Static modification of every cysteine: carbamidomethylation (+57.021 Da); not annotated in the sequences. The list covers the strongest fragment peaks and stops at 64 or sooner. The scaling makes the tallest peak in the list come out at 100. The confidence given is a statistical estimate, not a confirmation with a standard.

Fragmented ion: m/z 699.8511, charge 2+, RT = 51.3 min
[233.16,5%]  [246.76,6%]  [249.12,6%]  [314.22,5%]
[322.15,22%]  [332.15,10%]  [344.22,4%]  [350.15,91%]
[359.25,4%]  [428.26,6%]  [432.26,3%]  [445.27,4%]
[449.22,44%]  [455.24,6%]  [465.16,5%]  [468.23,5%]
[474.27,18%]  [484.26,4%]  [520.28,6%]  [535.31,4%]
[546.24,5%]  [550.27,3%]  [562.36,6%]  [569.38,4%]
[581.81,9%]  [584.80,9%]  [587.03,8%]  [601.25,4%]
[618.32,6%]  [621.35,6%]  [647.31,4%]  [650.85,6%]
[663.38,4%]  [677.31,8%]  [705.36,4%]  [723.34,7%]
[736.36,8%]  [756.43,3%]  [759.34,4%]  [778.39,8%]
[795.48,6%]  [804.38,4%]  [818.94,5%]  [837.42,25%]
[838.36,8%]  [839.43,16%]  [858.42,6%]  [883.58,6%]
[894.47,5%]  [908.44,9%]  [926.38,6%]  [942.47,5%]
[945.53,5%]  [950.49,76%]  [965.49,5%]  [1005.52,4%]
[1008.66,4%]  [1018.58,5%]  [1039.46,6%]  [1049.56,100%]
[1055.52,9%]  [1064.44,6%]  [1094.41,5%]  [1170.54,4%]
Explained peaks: 322.15 = a2, 350.15 = b2, 449.22 = b3, 474.27 = y4, 618.32 = y10++, 736.36 = y6, 837.42 = y7, 950.49 = y8, 1049.56 = y9
Possible sequences:
1. YWVITDFDIAR (near certain, 99%)
Mods: none | Precursor mass error: -7.4 ppm | Bond coverage: 6 of 10 | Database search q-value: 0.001 | Measured neutral mass: 1397.688 Da | Cleavage: one end was not made by the enzyme

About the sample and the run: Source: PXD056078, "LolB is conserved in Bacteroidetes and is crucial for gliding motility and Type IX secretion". The analysed material came from Flavobacterium johnsoniae. The proteins underwent trypsin digestion. Source instrument: timsTOF Pro.